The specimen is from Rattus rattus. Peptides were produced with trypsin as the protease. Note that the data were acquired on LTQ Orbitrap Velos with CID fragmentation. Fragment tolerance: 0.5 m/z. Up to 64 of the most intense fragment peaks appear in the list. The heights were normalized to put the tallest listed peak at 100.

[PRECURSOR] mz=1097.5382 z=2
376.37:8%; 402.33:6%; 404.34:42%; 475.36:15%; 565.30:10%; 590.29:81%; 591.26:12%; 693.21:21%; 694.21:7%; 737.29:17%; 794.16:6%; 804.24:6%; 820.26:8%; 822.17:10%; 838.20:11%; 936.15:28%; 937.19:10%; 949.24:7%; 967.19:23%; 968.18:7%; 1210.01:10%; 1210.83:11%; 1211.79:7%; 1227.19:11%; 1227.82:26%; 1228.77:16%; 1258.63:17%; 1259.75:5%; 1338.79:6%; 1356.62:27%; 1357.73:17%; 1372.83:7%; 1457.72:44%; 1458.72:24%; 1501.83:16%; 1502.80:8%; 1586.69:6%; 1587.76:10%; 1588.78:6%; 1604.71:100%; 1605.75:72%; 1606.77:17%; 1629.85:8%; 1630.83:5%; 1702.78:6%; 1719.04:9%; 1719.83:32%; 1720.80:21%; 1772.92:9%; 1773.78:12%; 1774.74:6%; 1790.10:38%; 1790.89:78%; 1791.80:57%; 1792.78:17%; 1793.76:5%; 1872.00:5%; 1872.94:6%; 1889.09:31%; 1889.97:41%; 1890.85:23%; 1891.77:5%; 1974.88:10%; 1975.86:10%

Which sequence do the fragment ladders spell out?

Given a precursor m/z of 1097.5382 and a charge of 2+, the neutral mass equals 2193.062 Da.

From a start of water plus a proton (19.018), the y ions read from the C-terminal end:
y? 402.33: +383.31 = a stretch that the mass alone does not identify
y? 565.30: +162.97 = Y
y? 693.21: +127.91 = Q
y? 822.17: +128.96 = E
y? 936.15: +113.98 = N
y? 1227.82: +291.67 = a gap that may be E + Y (this step gives no order)
y? 1356.62: +128.80 = E
y? 1457.72: +101.10 = T
y? 1604.71: +146.99 = F
y? 1719.83: +115.12 = D
y? 1790.89: +71.06 = A
Subtract the last y ion from the whole peptide (MH+): 403.18 = V with the terminal +304.21

b ions, from the N-terminus, starting at a proton (1.007):
b1 404.34: +403.33 = V with the terminal +304.21
b2 475.36: +71.02 = A
b3 590.29: +114.93 = D
b4 737.29: +147.00 = F
b5 838.20: +100.91 = T
b? 1258.63: +420.43 = a stretch that the mass alone does not identify
b? 1372.83: +114.20 = N
b? 1501.83: +129.00 = E
b? 1629.85: +128.02 = Q

Combined: (itraq8)-VADFTE[gap 291.67]NEQY[gap 383.31]. These steps give only the mass of each gap.

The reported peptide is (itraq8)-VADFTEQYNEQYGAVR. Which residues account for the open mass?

291.67: QY, 291.122 by calculation
383.31: GAVR, 383.228 by calculation
Peptide mass: 2193.065 Da (calculated).

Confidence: 0.99
Annotated peaks:
* 376.37 = a(1)
* 402.33 = y(4)
* 404.34 = b(1)
* 475.36 = b(2)
* 565.30 = y(5)
* 590.29 = b(3)
* 591.26 = b(3) M+1
* 693.21 = y(6)
* 694.21 = y(6) M+1
* 737.29 = b(4)
* 804.24 = y(7)-H2O
* 820.26 = b(5)-H2O
* 822.17 = y(7)
* 838.20 = b(5)
* 936.15 = y(8)
* 937.19 = y(8) M+1
* 949.24 = b(6)-H2O
* 1227.82 = y(10)
* 1228.77 = y(10) M+1
* 1258.63 = b(8)
* 1259.75 = b(8) M+1
* 1338.79 = y(11)-H2O
* 1356.62 = y(11)
* 1357.73 = y(11) M+1
* 1372.83 = b(9)
* 1457.72 = y(12)
* 1458.72 = y(12) M+1
* 1501.83 = b(10)
* 1502.80 = b(10) M+1
* 1586.69 = y(13)-H2O
* 1587.76 = y(13)-NH3
* 1588.78 = y(13)-NH3 M+1
* 1604.71 = y(13)
* 1605.75 = y(13) M+1
* 1629.85 = b(11)
* 1630.83 = b(11) M+1
* 1702.78 = y(14)-NH3
* 1719.83 = y(14)
* 1720.80 = y(14) M+1
* 1772.92 = y(15)-H2O
* 1773.78 = y(15)-NH3
* 1790.89 = y(15)
* 1791.80 = y(15) M+1